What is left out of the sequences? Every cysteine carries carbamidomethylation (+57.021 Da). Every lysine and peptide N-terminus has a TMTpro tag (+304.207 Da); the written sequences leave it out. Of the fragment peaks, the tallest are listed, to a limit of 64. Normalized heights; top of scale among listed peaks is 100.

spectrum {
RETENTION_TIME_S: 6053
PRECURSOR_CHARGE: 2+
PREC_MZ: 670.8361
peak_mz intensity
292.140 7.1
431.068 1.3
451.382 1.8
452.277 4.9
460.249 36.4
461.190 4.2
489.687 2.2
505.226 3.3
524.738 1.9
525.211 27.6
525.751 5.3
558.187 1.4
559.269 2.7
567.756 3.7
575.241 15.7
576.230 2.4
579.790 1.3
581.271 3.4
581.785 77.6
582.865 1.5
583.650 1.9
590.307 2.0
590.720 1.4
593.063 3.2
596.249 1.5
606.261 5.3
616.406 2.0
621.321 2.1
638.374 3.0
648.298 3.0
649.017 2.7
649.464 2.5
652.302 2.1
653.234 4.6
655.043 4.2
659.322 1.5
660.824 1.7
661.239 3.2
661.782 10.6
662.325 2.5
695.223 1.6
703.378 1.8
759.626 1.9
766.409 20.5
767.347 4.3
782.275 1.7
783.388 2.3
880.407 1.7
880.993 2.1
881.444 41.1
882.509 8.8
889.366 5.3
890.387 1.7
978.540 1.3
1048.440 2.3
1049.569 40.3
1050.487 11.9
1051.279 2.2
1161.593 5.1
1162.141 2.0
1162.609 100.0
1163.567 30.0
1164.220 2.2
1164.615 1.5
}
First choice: FWQDPALC, probability 0.98
Intensity explained: 43%
Backbone bonds with an ion: 6 of 7
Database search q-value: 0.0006
Protein match: Extracellular matrix protein 1 (ECM1, A0A5K1UPK1)
Residues: 506-513
Neutral mass: 1339.658 Da
Specificity: one end was not made by the enzyme
Order not shown by the fragments: P5-A6
Identified fragments: 292.140 [y2], 452.277 [b1], 575.241 [y5], 638.374 [b2], 662.325 [p-NH3 2+], 766.409 [b3], 881.444 [b4], 889.366 [y7], 1049.569 [b6], 1162.609 [b7]

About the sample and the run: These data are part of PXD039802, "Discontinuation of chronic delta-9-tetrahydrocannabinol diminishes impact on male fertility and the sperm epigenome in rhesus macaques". The sample comes from Macaca mulatta. Protein digestion was performed with trypsin. Instrument for these spectra: Orbitrap Fusion.